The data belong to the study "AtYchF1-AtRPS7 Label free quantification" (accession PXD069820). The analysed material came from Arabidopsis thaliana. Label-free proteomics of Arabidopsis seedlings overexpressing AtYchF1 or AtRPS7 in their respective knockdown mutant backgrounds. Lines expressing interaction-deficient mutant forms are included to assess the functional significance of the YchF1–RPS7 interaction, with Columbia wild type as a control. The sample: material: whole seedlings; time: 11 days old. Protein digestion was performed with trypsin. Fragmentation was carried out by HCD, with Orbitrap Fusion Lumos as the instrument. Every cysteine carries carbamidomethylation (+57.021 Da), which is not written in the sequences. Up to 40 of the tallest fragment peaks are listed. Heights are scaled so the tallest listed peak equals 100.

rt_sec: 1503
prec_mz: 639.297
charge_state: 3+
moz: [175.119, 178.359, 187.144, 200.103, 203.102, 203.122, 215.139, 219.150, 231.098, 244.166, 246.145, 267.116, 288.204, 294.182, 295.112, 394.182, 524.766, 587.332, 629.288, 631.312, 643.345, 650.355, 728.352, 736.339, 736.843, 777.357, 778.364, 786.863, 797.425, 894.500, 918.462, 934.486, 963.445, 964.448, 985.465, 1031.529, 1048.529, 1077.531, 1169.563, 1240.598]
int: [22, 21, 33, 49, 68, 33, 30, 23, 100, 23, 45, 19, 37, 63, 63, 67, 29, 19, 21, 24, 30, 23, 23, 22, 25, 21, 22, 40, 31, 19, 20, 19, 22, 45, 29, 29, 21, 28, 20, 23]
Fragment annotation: y2 (294.182), y5 (587.332), y8 (894.500), y10 (1169.563), y11 (1240.598), y13^2+ (736.339), y14^2+ (786.863), b2 (231.098), a2 (203.102), y13^2+ 13C (736.843)
Potential peptides:
  TEITCAACDGHLGHVFK (0.99)
Modified residues: only the fixed ones
Chemical formula: C81H126N24O26S2
Measured neutral mass: 1914.869 Da
Residues whose order the peaks leave open: T1-E2, C5-A6, C8-D9, G10-L12, G13-V15, F16-K17